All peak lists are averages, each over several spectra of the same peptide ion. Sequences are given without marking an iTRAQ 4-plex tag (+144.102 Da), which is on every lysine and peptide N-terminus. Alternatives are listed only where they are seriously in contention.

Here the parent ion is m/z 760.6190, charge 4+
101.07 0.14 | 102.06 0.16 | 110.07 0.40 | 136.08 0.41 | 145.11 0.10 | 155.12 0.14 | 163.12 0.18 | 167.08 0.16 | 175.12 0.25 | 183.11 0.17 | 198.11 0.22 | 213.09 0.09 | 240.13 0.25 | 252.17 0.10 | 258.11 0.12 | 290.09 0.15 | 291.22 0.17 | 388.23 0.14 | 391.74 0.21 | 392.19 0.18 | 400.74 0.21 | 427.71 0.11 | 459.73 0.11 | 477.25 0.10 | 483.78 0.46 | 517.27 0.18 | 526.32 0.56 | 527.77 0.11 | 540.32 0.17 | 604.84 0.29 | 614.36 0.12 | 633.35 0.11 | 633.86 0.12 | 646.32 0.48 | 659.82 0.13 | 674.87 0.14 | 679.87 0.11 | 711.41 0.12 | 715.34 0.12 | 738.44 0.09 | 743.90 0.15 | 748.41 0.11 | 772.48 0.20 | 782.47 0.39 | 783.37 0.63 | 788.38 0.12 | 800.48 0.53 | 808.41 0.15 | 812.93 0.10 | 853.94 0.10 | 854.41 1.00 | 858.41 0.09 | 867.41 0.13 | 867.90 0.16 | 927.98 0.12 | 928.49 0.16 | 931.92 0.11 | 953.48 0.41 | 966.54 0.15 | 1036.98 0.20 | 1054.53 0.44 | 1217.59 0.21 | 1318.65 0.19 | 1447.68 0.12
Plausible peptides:
1) RPLTTSPS(ph)LEGTQETYTVAHEENVR	more likely than not
2) RPLTTS(ph)PSLEGTQETYTVAHEENVR	less likely
From protein: MAPK regulated corepressor interacting protein 2 (Mcrip2, Q9CQB2); Residues: 75-99; Organism: Mus musculus
Ion assignments (top candidate): 101.07 imm. Q | 102.06 imm. E | 110.07 imm. H | 136.08 imm. Y | 145.11 tag ion | 175.12 y1 | 258.11 internal QE | 388.23 y3 | 391.74 b6-18^2 | 392.19 y6^2 | 400.74 b6^2 | 427.71 y7^2 | 477.25 y8^2 | 483.78 b8-98^2 | 517.27 y4 | 527.77 y9^2 | 540.32 b9-98^2 | 604.84 b10-98^2 | 633.35 b11-98^2 | 633.86 b11-98^2 M+1 | 646.32 y5 | 659.82 y11^2 | 715.34 y12-18^2 | 772.48 a6 | 782.47 b6-18 | 783.37 y6 | 788.38 y13^2 | 800.48 b6 | 854.41 y7 | 858.41 y15-18^2 | 867.41 y15^2 | 867.90 y15^2 M+1 | 931.92 y16^2 | 953.48 y8 | 966.54 b8-98 | 1054.53 y9 | 1217.59 y10 | 1318.65 y11 | 1447.68 y12

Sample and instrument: Organism(s): Mus musculus. How were the ions fragmented? By HCD.